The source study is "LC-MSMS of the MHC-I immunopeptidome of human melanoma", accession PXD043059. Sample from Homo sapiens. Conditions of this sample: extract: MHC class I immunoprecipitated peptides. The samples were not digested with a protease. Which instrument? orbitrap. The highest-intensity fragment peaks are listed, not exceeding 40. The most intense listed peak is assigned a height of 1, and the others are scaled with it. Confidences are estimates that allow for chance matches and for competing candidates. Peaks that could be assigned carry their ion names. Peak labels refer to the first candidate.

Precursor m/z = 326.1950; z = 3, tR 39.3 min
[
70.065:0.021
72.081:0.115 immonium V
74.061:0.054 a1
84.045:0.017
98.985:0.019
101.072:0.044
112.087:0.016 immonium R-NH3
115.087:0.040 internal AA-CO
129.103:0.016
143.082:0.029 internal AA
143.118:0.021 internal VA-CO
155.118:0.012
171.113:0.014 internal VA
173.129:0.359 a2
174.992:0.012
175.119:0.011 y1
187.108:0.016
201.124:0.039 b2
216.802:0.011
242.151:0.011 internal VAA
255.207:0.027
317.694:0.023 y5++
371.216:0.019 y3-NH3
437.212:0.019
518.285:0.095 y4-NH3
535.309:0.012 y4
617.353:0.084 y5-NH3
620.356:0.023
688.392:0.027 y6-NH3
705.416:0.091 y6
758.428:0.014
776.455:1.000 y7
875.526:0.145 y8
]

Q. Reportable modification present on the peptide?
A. The answer is no.

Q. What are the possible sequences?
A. TVAAVFRGR (confident, 99%)

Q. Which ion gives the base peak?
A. The ion y7 gives the peak at m/z 776.455; it corresponds to the last 7 residues (AAVFRGR), charge 1+.

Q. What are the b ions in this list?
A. b2.

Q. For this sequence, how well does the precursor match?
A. The mass error is +1.8 ppm, as the calculated m/z is 326.1944.

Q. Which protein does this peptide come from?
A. Tubulin beta-4A chain (TUBB4A, P04350), residues 312 to 320 (other genes whose proteins hold it: 2).